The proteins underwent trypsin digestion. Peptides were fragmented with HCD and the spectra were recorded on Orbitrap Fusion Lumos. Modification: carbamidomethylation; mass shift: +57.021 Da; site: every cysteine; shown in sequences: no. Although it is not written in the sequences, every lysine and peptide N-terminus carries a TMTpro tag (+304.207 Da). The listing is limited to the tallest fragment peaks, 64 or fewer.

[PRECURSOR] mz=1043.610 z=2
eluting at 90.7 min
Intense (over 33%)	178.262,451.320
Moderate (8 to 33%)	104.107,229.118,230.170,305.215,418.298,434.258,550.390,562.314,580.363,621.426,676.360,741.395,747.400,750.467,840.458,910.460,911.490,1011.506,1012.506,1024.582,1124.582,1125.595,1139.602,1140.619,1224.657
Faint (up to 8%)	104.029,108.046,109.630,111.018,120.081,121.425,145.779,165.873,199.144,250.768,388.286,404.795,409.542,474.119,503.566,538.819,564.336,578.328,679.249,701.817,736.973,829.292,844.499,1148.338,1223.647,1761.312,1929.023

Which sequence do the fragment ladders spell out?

The precursor at m/z 1043.610, charge 2+, has a neutral mass of 2085.205 Da.

y-ion ladder, read starting at the C-terminus, from H2O plus a proton (19.018):
y1 451.320: +432.302 = K(+304.21)
y2 550.390: +99.070 = V
y3 621.426: +71.036 = A
y4 750.467: +129.041 = E
MH+ exceeds the last y ion by 1335.75, corresponding to an unassigned stretch

Stepping through the b ions from the N-terminus, beginning from a proton (1.007):
b1 434.258: +433.251 = E with the terminal +304.21
b2 562.314: +128.056 = Q
b3 676.360: +114.046 = N
b4 747.400: +71.040 = A
b5 910.460: +163.060 = Y
b6 1011.506: +101.046 = T
b7 1124.582: +113.076 = L/I
b8 1223.647: +99.065 = V

Between the cleavages of b 1223.647 and y 750.467, by the precursor mass: 113.11 = L/I

The matched sequence, EQNAYTLVIEAVK, has a theoretical mass of 2085.197 Da. The ladders do not distinguish L from I.

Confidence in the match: near certain
Fragment assignments: 451.32 y_1; 550.39 y_2; 621.43 y_3; 676.36 b_3; 580.36 y_8-NH3^2; 750.47 y_4; 747.40 b_4; 434.26 b_1; 1011.51 b_6; 910.46 b_5; 1124.58 b_7; 562.31 b_2; 305.22 tag ion; 1223.65 b_8